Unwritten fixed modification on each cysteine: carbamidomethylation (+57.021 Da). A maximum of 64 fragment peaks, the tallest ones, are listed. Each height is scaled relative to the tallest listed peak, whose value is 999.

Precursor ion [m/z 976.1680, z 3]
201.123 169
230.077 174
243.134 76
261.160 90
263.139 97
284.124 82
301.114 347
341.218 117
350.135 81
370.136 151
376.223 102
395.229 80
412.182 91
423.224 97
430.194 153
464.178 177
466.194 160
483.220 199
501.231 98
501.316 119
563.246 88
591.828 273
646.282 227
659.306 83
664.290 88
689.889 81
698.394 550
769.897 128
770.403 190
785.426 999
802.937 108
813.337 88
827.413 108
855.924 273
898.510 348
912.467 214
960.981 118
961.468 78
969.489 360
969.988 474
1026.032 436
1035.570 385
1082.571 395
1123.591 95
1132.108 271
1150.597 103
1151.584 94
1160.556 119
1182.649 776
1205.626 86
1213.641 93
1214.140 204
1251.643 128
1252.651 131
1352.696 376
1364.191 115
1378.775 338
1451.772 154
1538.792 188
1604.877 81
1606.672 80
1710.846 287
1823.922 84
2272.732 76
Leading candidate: SINDAYVLLNLGDSVTTDHISPAGNIAR
Confidence: very strong
Modifications: none | Intensity explained: 73% | Cleavages seen: 19 of 27 | Taxon: Sparus aurata | Precursor neutral mass: 2925.482 Da
Explained peaks: [(201.123, "b2"), (230.077, "int. ND"), (263.139, "int. YV"), (301.114, "int. NDA"), (341.218, "int. LLN"), (350.135, "int. DAY"), (376.223, "int. YVL"), (412.182, "b4-H2O"), (430.194, "b4"), (464.178, "int. NDAY"), (483.220, "b5-H2O"), (501.231, "b5"), (646.282, "b6-H2O"), (664.290, "b6"), (698.394, "y7"), (769.897, "y15^2"), (770.403, "y15^2 iso1"), (785.426, "y8"), (827.413, "y16^2"), (855.924, "y17^2"), (898.510, "y9"), (912.467, "y18^2"), (960.981, "y19-NH3^2"), (969.489, "y19^2"), (969.988, "y19^2 iso1"), (1026.032, "y20^2"), (1035.570, "y10"), (1082.571, "y21^2"), (1123.591, "y22-NH3^2"), (1132.108, "y22^2"), (1150.597, "y11"), (1213.641, "y23^2"), (1214.140, "y23^2 iso1"), (1251.643, "y12"), (1252.651, "y12 iso1"), (1352.696, "y13"), (1451.772, "y14"), (1538.792, "y15"), (1710.846, "y17"), (1823.922, "y18")]

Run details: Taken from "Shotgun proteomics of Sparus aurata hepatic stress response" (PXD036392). Taxonomy: Sparus aurata. Experimental condition: material: liver; trial: overcrowding; time: 54 days. Protease used: trypsin. The instrument was Q Exactive.